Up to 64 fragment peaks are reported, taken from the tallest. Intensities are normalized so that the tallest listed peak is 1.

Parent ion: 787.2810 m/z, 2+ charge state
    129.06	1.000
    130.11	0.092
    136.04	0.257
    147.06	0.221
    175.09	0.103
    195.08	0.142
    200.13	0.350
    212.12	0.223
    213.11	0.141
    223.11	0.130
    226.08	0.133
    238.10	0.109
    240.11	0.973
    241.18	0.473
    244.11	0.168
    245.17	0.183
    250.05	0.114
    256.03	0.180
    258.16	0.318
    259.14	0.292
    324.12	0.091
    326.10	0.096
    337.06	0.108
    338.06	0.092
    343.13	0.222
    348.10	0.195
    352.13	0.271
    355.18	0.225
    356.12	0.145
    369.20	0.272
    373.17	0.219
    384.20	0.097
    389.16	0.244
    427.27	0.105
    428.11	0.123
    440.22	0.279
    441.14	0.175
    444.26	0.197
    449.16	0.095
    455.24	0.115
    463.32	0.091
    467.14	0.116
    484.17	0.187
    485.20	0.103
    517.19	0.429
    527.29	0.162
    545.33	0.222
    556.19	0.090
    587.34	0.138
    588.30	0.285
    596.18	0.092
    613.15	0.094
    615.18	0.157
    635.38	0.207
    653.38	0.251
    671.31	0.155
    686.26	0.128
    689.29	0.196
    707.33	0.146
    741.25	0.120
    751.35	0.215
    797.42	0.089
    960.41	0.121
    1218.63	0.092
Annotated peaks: b2-H2O = 240.11; y2-H2O = 245.17; b2 = 258.16; b3-H2O = 369.20; y4-H3PO4 = 389.16; y5-H3PO4 = 517.19; y6-H3PO4 = 588.30; b5-NH3 = 613.15; y5 = 615.18; y6 = 686.26; b6-H2O = 741.25; y9-H3PO4 = 960.41
Assignment: EQEENEEAKS(+79.97)GED - very strong, 99%
PTMs: phosphorylation on S10; Chemical formula: C57H89N16O34P; Monoisotopic mass: 1572.5465 Da; Explained intensity: 26%; Bond coverage: 3 of 12; From protein: Gamma-synuclein (Sncg, Q9Z0F7); Position in protein: 111-123; Neutral mass: 1572.547 Da; Residues whose order the peaks leave open: E1-Q2, E3-E7, K9-D13

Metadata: In terms of species, the sample is from Mus musculus. Spectra were acquired on Orbitrap Fusion Lumos. Expect fragment mass errors of up to 0.5 m/z.